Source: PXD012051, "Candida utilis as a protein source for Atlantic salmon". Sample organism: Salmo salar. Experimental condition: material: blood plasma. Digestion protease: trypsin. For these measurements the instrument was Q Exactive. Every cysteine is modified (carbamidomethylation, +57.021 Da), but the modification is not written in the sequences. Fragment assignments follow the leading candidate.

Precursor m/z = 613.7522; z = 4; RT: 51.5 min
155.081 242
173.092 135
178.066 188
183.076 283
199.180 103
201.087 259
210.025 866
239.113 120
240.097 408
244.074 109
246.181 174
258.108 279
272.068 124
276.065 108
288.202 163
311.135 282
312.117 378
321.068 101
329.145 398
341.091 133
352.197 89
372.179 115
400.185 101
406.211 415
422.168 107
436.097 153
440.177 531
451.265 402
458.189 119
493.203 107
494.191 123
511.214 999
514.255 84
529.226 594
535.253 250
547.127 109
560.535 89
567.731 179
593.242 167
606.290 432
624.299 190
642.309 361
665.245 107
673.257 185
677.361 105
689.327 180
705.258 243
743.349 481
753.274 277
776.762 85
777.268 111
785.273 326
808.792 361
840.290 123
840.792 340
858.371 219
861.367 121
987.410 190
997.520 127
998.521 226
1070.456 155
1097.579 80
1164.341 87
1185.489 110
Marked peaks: {"246.181": "y2 +VK", "406.211": "y3 +C", "535.253": "y4 +E", "606.290": "y5 +A", "743.349": "y6 +H", "372.179": "y6++", "858.371": "y7 +D", "987.410": "y8 +E", "567.731": "y9++ +M[Oxidation]", "705.258": "y11++ +CD", "785.273": "y12++ +C", "201.087": "b2 +EA", "458.189": "b4 +EQ", "529.226": "b5 +A", "642.309": "b6 +L", "1070.456": "y9-CH4SO", "1185.489": "y10-CH4SO", "673.257": "y11-CH4SO++", "753.274": "y12-CH4SO++", "776.762": "y12-NH3++", "840.290": "y13-H2O++", "840.792": "y13-NH3++", "183.076": "b2-H2O", "312.117": "b3-H2O", "440.177": "b4-H2O", "511.214": "b5-H2O", "624.299": "b6-H2O", "173.092": "a2", "240.097": "internal EQ-H2O", "258.108": "internal EQ", "276.065": "internal CD", "311.135": "internal AEQ-H2O", "321.068": "internal CC", "329.145": "internal AEQ", "400.185": "internal AEQA", "436.097": "internal CCD", "777.268": "y12-NH3++ M+1"}
Peptide: EAEQALLQCCDM[Oxidation]EDHAECVK (prob. 99%)
Chemical formula: C96H154N28O39S4
Error: -0.6 ppm
Matched intensity: 68%
Order not shown by the fragments: E1-A2, E3-Q4, L7-Q8, C10-D11, V19-K20